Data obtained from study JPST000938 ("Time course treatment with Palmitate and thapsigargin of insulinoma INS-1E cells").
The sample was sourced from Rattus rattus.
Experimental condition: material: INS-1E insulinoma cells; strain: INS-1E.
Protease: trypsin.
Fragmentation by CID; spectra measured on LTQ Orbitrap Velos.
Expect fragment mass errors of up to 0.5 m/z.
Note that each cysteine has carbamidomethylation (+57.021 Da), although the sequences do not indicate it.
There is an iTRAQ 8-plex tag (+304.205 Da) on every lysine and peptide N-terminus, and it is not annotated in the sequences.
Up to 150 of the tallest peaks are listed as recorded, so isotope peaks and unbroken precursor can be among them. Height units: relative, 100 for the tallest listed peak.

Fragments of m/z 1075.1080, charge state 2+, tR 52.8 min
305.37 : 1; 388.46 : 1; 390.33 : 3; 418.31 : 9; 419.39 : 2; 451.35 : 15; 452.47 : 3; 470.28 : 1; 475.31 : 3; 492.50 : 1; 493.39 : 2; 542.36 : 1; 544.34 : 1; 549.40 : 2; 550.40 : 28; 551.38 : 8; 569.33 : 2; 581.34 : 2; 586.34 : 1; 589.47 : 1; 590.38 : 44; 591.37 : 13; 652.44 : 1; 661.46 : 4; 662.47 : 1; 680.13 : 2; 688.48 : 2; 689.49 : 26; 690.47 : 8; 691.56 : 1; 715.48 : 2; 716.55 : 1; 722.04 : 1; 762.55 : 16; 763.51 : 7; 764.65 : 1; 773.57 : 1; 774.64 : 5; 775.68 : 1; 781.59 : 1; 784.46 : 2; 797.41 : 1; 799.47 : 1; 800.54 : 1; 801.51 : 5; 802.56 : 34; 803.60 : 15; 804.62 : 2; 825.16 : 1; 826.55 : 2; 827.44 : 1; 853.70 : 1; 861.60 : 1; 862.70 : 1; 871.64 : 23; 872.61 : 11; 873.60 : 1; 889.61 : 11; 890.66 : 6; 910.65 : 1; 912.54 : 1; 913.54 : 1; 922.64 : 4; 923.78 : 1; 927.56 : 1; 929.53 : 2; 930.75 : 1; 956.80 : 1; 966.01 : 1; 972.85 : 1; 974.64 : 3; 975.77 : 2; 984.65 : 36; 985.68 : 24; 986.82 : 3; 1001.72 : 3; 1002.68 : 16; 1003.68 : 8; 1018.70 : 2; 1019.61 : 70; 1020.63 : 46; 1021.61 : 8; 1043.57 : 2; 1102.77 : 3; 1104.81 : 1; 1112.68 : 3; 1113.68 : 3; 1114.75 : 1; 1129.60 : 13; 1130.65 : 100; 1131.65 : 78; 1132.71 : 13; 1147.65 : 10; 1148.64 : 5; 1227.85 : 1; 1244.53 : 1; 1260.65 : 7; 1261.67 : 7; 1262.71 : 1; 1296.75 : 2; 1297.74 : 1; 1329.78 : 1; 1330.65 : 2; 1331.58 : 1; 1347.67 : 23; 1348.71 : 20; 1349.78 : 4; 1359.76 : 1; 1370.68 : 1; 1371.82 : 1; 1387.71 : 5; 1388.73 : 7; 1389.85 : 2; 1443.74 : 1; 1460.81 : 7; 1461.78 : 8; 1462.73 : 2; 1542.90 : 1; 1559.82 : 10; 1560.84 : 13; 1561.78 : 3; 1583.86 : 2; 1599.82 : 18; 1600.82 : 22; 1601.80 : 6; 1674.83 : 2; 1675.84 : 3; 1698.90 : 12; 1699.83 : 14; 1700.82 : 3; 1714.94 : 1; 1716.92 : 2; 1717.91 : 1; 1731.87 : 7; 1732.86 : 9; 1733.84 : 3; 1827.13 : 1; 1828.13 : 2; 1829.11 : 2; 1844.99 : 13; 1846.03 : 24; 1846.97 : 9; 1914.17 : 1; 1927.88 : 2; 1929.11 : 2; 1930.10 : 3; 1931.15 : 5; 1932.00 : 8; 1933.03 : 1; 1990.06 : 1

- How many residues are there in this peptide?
  The peptide has 14 residues.

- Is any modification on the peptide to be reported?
  No.

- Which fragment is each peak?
  y1 +K (451.35); y2 +V (550.40); y4 +PD (762.55); y5 +C (922.64); y6 +P (1019.61); y7 +Q (1147.65); y8 +I (1260.65); y9 +S (1347.67); y10 +I (1460.81); y11 +V (1559.82); y13 +GD (1731.87); b1 +L (418.31); b2 +G (475.31); b3 +D (590.38); b4 +V (689.49); b5 +I (802.56); b6 +S (889.61); b7 +I (1002.68); b8 +Q (1130.65); b10 +PC (1387.71); b12 +PD (1599.82); b13 +V (1698.90); y7-H2O (1129.60); b6-H2O (871.64); b7-H2O (984.65); b8-H2O (1112.68); a1 (390.33); a4 (661.46); a5 (774.64); a7 (974.64); a8 (1102.77); b1 isotope (419.39); y1 isotope (452.47); y2 isotope (551.38); b3 isotope (591.37); b4 isotope (690.47); y4 isotope (763.51); b5 isotope (803.60); b6-H2O isotope (872.61); b6 isotope (890.66); y5 isotope (923.78); b7-H2O isotope (985.68); b7 isotope (1003.68); y6 isotope (1020.63); b8 isotope (1131.65); y7 isotope (1148.64); y9 isotope (1348.71); b12 isotope (1600.82); b13 isotope (1699.83)

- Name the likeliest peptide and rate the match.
  LGDVISIQPCPDVK - very strong

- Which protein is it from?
  Transitional endoplasmic reticulum ATPase (Vcp, P46462, Rattus norvegicus), residues 96 to 109.

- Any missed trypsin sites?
  It has none.

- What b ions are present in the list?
  b1, b2, b3, b4, b5, b6, b7, b8, b10, b12 and b13.